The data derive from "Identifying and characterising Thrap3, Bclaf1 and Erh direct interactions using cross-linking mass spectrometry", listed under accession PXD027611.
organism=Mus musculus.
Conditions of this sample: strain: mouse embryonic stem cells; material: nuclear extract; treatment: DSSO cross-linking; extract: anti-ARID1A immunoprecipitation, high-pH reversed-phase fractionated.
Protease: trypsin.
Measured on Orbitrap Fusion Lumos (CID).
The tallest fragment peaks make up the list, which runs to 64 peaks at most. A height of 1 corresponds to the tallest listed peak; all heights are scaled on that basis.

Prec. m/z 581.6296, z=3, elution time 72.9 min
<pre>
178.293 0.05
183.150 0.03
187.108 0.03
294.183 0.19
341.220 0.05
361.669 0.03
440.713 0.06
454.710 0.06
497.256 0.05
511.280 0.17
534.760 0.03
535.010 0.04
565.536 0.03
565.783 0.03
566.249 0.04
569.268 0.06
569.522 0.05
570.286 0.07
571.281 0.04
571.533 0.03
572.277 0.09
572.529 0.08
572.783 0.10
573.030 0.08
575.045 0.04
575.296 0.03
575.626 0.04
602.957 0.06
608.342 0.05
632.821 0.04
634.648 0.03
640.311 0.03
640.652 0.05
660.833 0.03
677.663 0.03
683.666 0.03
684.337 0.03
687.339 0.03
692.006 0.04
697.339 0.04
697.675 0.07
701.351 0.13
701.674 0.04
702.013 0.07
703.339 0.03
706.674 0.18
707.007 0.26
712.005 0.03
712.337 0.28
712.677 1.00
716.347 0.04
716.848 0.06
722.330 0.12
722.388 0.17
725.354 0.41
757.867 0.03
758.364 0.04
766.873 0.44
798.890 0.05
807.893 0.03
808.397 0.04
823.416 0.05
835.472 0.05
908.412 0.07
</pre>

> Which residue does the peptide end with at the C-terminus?
K, that is, lysine.

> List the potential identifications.
1) PIMHQDWLNGKEFK (secure)

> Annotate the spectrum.
y2 +FK: 294.183
y5 +GKE: 608.342
y6 +N: 722.388
y7 +L: 835.472
y8^2 +W: 511.280
y10^2 +QD: 632.821
y11^2 +H: 701.351
y12^2 +M: 766.873
y13^2 +I: 823.416
b6: 722.330
b6^2: 361.669
b7 +W: 908.412
b7^2: 454.710
b11^2: 660.833
b12^2 +E: 725.354
b13^2 +F: 798.890
y12-18^2: 757.867
y12-17^2: 758.364
b12-18^2: 716.347
a2: 183.150
precursor-18^3: 575.626
b12-18^2 13C: 716.848

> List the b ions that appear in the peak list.
b6, b7, b11, b12 and b13.

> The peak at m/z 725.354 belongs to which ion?
m/z 725.354 is identified as b12^2, representing the first 12 residues (PIMHQDWLNGKE), charge 2+.

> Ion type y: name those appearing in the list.
y2, y5, y6, y7, y8, y10, y11, y12 and y13.